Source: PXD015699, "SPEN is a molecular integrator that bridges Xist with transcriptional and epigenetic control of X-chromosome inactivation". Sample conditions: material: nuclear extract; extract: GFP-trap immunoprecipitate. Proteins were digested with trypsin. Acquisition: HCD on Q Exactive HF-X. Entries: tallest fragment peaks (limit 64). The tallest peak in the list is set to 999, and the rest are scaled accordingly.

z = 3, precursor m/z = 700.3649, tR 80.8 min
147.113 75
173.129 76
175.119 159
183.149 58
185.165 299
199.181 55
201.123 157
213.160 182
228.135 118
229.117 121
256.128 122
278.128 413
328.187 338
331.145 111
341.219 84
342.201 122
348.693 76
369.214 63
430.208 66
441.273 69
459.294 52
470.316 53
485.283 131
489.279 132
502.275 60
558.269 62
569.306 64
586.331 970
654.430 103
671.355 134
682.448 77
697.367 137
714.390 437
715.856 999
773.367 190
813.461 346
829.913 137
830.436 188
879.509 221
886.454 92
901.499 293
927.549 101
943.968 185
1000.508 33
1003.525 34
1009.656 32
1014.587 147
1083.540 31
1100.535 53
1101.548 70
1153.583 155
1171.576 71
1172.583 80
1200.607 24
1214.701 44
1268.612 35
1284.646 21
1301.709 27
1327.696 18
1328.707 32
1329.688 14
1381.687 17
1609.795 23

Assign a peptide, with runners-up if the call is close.
VLDLLDPASGDLVIREDCR
Conf.: 99%
Also possible: n/a

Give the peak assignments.
- 715.856: y(13)(2+)
- 278.128: y(2)
- 328.187: b(3)
- 185.165: a(2)
- 773.367: y(14)(2+)
- 943.968: y(17)(2+)
- 213.160: b(2)
- 175.119: y(1)
- 829.913: y(15)(2+)
- 342.201: internal LDL
- 256.128: internal PAS
- 886.454: y(16)(2+)
- 441.273: b(4)
- 502.275: y(8)(2+)
- 1000.508: y(18)(2+)

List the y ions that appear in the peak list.
y1, y2, y8, y13, y14, y15, y16, y17 and y18.

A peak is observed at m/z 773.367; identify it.
m/z 773.367: y(14)(2+), the last 14 residues (DPASGDLVIREDCR), charge 2+.

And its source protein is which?
Kinesin-like protein KIF22 (Kif22, Q3V300), residues 179 to 197.